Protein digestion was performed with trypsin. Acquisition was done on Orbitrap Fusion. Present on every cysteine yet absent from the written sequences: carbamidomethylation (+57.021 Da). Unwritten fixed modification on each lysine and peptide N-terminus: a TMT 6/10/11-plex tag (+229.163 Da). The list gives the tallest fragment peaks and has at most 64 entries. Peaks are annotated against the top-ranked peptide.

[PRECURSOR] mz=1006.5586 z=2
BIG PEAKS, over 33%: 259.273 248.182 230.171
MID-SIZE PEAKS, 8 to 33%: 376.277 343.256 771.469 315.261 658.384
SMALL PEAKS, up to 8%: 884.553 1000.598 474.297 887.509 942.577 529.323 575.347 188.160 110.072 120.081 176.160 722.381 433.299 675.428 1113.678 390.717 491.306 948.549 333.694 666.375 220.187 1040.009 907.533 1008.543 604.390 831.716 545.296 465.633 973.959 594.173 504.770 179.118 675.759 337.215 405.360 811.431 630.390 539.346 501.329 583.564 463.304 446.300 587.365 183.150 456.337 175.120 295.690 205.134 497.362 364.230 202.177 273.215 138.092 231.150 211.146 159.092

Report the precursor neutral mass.
With 1.00728 as the proton mass, (m/z − 1.00728) × 2 = 2011.103 Da.

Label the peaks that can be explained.
376.28: y1, 491.31: y2, 604.39: y3, 675.43: y4, 343.26: b1, 474.30: b2, 575.35: b3, 722.38: b4, 948.55: b6, 587.37: y3-NH3, 887.51: y6-CH4SO, 1000.60: y7-CH4SO, 1113.68: y8-CH4SO, 658.38: b4-CH4SO, 771.47: b5-CH4SO, 884.55: b6-CH4SO, 315.26: a1, 446.30: a2, 230.17: intact tag

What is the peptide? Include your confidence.
IMTM[Oxidation]LLIM[Oxidation]EALDK
Match probability: 0.90

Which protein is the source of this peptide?
D-alanyl-D-alanine carboxypeptidase DacF (dacF, P38422), residues 68 to 80.

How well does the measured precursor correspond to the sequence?
Taking 1006.5659 as the calculated m/z, the error equals -7.3 ppm.

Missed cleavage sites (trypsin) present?
None present.